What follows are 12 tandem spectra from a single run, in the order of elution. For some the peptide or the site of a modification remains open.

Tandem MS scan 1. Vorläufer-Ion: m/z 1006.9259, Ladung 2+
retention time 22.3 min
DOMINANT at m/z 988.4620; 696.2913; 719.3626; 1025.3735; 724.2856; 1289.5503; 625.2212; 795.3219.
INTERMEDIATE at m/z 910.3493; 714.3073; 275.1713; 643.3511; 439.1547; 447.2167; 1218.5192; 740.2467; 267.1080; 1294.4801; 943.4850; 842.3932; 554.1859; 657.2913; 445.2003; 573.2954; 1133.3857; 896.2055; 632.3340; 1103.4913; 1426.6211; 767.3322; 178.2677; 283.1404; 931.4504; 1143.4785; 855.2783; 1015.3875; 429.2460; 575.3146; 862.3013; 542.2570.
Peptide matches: unassigned

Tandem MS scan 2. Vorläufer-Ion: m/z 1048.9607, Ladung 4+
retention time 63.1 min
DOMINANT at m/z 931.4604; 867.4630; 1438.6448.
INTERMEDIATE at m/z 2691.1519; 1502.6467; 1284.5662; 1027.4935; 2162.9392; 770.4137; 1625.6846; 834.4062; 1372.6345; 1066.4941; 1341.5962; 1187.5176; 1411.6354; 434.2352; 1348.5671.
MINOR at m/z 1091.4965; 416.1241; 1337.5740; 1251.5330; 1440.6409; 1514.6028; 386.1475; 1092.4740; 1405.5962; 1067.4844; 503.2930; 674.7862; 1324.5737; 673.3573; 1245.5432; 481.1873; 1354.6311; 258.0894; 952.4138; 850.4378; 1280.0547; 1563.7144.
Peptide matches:
#1 N[+0.9840]GLQDHC[+57.0215]ERPEC[+57.0215]KPPTPQC[+57.0215]LASNPGPC[+57.0215]C[+57.0215]PPSM[+15.9949]GLTGR (0.70)
Labelled peaks: 258.0894 = internal-PC[+57.0215], 386.1475 = internal-PQC[+57.0215], 503.2930 = y5, 673.3573 = y7-CH4SO, 674.7862 = y12²⁺, 770.4137 = y8-CH4SO, 834.4062 = y8, 867.4630 = y9-CH4SO, 931.4604 = y9, 952.4138 = b16-NH3²⁺, 1027.4935 = y10-CH4SO, 1091.4965 = y10, 1187.5176 = y22²⁺, 1245.5432 = b21²⁺, 1251.5330 = y11, 1280.0547 = b22-H2O²⁺, 1284.5662 = y24²⁺, 1337.5740 = b11, 1341.5962 = y13-CH4SO, 1348.5671 = y12, 1405.5962 = y13, 1438.6448 = y14-CH4SO, 1502.6467 = y14, 1625.6846 = b13, 2691.1519 = b23

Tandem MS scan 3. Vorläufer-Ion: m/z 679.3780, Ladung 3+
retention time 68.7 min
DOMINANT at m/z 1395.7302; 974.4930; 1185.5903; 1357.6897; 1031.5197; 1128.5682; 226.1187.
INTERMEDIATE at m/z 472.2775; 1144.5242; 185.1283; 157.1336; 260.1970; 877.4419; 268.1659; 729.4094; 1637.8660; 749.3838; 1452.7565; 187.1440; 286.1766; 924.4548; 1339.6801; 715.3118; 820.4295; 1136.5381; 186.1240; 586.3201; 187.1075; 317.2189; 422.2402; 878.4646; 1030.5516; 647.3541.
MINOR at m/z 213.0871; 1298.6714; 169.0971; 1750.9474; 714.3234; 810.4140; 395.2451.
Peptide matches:
#1 LATIGK[+57.0215]PLGPGPGAYNPDLK (0.70)
Labelled peaks: 157.1336 = a2, 185.1283 = b2, 213.0871 = internal-PD, 226.1187 = internal-PGA, 260.1970 = y2, 268.1659 = b3-H2O, 286.1766 = b3, 422.2402 = internal-PLGPG, 472.2775 = y4, 586.3201 = y5, 749.3838 = y6, 877.4419 = y8, 974.4930 = y9, 1031.5197 = y10, 1128.5682 = y11, 1185.5903 = y12, 1298.6714 = y13, 1395.7302 = y14, 1637.8660 = y16, 1750.9474 = y17

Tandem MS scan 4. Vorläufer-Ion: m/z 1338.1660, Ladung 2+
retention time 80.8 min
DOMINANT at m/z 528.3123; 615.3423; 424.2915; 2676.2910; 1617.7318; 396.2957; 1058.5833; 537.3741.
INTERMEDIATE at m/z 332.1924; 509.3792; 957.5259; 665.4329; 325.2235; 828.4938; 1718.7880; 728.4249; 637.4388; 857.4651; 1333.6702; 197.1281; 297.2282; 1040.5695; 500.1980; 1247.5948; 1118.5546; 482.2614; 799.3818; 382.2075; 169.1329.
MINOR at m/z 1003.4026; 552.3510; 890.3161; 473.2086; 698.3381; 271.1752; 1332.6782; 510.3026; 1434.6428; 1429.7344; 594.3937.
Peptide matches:
#1 LAKPVM[+15.9949]ELSENNGVYTLTSESTFK picked at isotope +1 (0.40)
#2 LAKPVM[+15.9949]ELSENN[+0.9840]GVYTLTSESTFK (0.15)
A deamidated peptide is hard to tell from a heavier isotope of the unmodified one.
Labelled peaks (first sequence): 482.2614 = y4, 698.3381 = y6, 799.3818 = y7, 1332.6782 = y12, 1333.6702 = y12 M+1

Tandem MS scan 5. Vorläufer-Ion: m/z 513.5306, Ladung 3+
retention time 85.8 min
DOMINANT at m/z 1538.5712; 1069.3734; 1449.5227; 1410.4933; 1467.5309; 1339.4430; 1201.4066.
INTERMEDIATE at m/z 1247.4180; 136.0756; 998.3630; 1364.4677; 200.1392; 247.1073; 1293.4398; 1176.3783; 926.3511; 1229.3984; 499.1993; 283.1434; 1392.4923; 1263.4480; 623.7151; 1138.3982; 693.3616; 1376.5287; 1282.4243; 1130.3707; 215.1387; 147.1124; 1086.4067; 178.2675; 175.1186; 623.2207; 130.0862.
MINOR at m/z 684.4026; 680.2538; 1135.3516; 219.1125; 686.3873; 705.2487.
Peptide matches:
#1 AGFFYLGC[+57.0215]DC[+57.0215]YK and a calcium ion in place of two protons (+37.947 Da), position not fixed by the fragments (0.90)
Source protein: Uncharacterized protein (g.18630, A0A1B6FTU5)
Labelled peaks: 130.0862 = y1-NH3, 136.0756 = immonium Y, 147.1124 = y1, 623.2207 = y9-H2O²⁺, 623.7151 = y9-NH3²⁺, 1069.3734 = b9, 1201.4066 = a10, 1229.3984 = b10, 1263.4480 = y9, 1410.4933 = y10, 1449.5227 = y11-H2O, 1467.5309 = y11, 1538.5712 = precursor

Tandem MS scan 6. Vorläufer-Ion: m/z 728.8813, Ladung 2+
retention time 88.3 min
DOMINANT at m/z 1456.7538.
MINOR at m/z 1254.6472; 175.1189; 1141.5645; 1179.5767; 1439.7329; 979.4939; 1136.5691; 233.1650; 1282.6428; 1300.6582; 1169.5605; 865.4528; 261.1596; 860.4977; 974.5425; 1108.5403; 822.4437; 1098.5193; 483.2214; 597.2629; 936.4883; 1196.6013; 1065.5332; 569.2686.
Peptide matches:
#1 FLAENPYLQALR with a sodium ion in place of a proton (+21.982 Da); the site is not settled (0.90)
Source protein: Cytochrome c oxidase subunit 4 (g.12191, A0A1B6GJI5)
Labelled peaks: 175.1189 = y1, 233.1650 = a2, 261.1596 = b2, 483.2214 = b4, 569.2686 = a5, 597.2629 = b5, 860.4977 = y7, 974.5425 = y8, 1098.5193 = b9, 1108.5403 = y9-NH3, 1141.5645 = a10, 1169.5605 = b10, 1179.5767 = y10-NH3, 1196.6013 = y10, 1254.6472 = a11, 1282.6428 = b11, 1456.7538 = precursor

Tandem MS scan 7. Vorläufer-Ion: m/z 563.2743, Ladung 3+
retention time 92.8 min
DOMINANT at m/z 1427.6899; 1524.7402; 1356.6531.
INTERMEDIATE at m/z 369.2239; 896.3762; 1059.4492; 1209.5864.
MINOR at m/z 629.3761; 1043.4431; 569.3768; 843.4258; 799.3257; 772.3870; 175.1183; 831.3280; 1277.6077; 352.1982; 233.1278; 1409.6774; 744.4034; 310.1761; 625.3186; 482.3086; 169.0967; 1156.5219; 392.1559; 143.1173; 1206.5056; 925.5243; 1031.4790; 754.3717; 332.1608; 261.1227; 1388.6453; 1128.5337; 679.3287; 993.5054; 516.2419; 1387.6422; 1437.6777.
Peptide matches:
#1 YPAFSENIDFIPPR plus a sodium ion in place of a proton (+21.982 Da), site not determined (0.90)
Source protein: Uncharacterized protein (g.10004, A0A1B6F503)
Labelled peaks: 169.0967 = internal-PA, 175.1183 = y1, 233.1278 = a2, 261.1227 = b2, 332.1608 = b3, 352.1982 = y3-NH3, 369.2239 = y3, 482.3086 = y4, 629.3761 = y5, 744.4034 = y6, 831.3280 = b7, 1206.5056 = b10, 1209.5864 = y10, 1356.6531 = y11, 1409.6774 = y12-H2O, 1427.6899 = y12, 1524.7402 = y13

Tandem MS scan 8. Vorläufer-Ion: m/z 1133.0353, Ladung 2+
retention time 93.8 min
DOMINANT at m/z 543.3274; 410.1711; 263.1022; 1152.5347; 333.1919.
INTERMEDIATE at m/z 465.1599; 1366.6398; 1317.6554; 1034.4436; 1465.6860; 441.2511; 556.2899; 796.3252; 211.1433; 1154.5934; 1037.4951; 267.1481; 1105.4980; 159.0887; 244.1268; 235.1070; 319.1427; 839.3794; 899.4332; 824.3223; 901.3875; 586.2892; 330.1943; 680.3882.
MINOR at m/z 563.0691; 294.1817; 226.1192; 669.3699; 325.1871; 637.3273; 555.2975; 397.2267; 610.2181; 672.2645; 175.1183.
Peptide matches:
#1 FDFFDKVDVN[+0.9840]GDNAHPLWK (0.55)
#2 FDFFDKVDVNGDN[+0.9840]AHPLWK (0.30)
Positional isomers that this scan does not fully resolve.
Labelled peaks (first sequence): 159.0887 = immonium W, 211.1433 = internal-PL, 235.1070 = a2, 244.1268 = internal-DK, 263.1022 = b2, 333.1919 = y2, 410.1711 = b3, 543.3274 = y4, 672.2645 = b5, 680.3882 = y5, 899.4332 = b7, 901.3875 = b16-H2O²⁺, 1152.5347 = y10, 1366.6398 = y12

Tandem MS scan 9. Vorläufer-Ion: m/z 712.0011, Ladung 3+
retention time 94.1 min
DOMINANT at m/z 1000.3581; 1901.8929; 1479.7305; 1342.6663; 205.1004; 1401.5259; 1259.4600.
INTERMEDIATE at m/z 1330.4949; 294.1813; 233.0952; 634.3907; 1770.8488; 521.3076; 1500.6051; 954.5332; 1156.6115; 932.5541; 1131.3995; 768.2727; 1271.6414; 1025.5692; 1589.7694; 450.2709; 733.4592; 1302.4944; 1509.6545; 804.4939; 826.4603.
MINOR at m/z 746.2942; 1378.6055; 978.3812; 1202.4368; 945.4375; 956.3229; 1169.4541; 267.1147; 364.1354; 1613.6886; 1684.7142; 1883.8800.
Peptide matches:
#1 TMMYQHADMAGAAVIAGVFK + a sodium ion in place of a proton (+21.982 Da) (site open) (0.90)
Labelled peaks: 205.1004 = a2, 233.0952 = b2, 294.1813 = y2, 364.1354 = b3, 450.2709 = y4, 521.3076 = y5, 634.3907 = y6, 733.4592 = y7, 804.4939 = y8, 932.5541 = y10, 1000.3581 = b8, 1131.3995 = b9, 1202.4368 = b10, 1259.4600 = b11, 1271.6414 = y13, 1302.4944 = a12, 1330.4949 = b12, 1342.6663 = y14, 1401.5259 = b13, 1479.7305 = y15, 1500.6051 = b14, 1589.7694 = y16-H2O, 1613.6886 = b15, 1684.7142 = b16, 1770.8488 = y17, 1883.8800 = y18-H2O, 1901.8929 = y18

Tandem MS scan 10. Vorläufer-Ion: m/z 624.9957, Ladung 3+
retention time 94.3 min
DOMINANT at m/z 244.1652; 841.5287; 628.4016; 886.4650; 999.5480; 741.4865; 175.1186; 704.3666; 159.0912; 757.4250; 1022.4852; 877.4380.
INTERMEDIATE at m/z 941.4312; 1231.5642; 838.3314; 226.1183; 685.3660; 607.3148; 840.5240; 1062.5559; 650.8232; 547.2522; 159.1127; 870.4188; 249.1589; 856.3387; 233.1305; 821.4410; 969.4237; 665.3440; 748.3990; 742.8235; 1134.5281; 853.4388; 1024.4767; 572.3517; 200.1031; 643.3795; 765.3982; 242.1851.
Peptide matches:
#1 KLSTS[+79.9663]GDSLYLTLGLPK (0.35)
#2 KLS[+79.9663]TSGDSLYLTLGLPK (0.30)
#3 KLST[+79.9663]SGDSLYLTLGLPK (0.15)
#4 KLSTSGDS[+79.9663]LYLTLGLPK (0.05)
Positional isomers that this scan does not fully resolve.
Labelled peaks (first sequence): 242.1851 = b2, 244.1652 = y2, 628.4016 = y6, 741.4865 = y7, 838.3314 = b8-H2O, 856.3387 = b8, 941.4312 = a9, 969.4237 = b9

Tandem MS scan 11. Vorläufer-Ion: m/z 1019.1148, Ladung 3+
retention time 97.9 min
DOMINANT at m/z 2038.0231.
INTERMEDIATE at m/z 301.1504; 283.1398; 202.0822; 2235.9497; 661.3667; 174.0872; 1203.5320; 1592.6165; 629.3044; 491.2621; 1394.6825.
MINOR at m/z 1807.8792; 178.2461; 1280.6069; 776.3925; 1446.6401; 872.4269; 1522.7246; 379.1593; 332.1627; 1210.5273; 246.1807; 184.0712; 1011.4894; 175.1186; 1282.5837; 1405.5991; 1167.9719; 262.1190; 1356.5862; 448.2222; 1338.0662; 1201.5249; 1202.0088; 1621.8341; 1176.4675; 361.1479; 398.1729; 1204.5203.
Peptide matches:
#1 NSVFSTPAYMYGPAQFHEVDDGIGGMVK plus a calcium ion in place of two protons (+37.947 Da), site not determined (0.40)
Labelled peaks: 174.0872 = a2, 184.0712 = b2-H2O, 202.0822 = b2, 246.1807 = y2, 283.1398 = b3-H2O, 301.1504 = b3, 332.1627 = internal-PAY, 448.2222 = b4, 491.2621 = y5, 661.3667 = y7, 776.3925 = y8, 1201.5249 = y22-H2O²⁺, 1202.0088 = y22-NH3²⁺, 1210.5273 = y22²⁺, 1405.5991 = b26²⁺

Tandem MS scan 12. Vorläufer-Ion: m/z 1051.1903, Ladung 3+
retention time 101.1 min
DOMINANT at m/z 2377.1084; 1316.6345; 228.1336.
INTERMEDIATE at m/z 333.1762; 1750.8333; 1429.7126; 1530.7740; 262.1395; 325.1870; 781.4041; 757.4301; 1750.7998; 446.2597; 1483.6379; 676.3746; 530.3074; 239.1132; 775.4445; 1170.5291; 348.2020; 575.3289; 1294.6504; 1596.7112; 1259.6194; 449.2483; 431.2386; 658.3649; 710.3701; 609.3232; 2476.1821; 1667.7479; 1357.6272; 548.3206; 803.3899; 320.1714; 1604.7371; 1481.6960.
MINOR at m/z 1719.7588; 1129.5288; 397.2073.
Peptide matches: unidentified

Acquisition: Sample conditions: organism: Cuerna striata; material: spermatostyles (pooled from several males); extract: SDS-PAGE gel slice, in-gel tryptic digest; fraction: gel slice 4. Proteins were digested with trypsin. Spectra from Orbitrap Fusion Lumos.